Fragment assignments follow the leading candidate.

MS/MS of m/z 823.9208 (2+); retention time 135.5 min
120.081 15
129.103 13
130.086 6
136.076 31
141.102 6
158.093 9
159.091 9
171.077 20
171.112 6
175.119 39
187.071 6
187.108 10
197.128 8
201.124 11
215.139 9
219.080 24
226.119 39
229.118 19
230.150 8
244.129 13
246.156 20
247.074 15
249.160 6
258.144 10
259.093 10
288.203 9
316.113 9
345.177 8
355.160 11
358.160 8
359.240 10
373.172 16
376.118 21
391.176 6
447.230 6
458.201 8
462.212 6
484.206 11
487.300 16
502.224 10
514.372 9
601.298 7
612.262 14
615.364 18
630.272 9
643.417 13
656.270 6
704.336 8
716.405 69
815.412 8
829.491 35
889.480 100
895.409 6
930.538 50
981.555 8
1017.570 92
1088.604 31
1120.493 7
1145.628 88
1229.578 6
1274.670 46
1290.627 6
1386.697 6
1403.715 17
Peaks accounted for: 175.119 y1, 246.156 y2, 359.240 y3, 487.300 y4, 615.364 y5, 716.405 y6, 829.491 y7, 930.538 y8, 1017.570 y9, 1088.604 y10, 1145.628 y11, 1274.670 y12, 1403.715 y13, 244.129 b3, 373.172 b4, 630.272 b7, 158.093 y1-NH3, 1386.697 y13-NH3, 226.119 b3-H2O, 355.160 b4-H2O, 484.206 b5-H2O, 612.262 b7-H2O, 345.177 a4, 815.412 prec-NH3 2+, 187.071 int EG, 187.108 int SV, 197.128 int TI-H2O, 201.124 int VE-CO, 215.139 int TI, 229.118 int VE, 259.093 int EE, 316.113 int EEG, 358.160 int VEE
Suggested sequence: GSVEEGASTITQQLAR
Reliability: almost certain
Molecular formula: C67H115N21O27 | Calculated mass: 1645.8271 Da | Measured neutral mass: 1645.827 Da

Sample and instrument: The protease used was trypsin. Instrument: Q Exactive (fragmentation by HCD).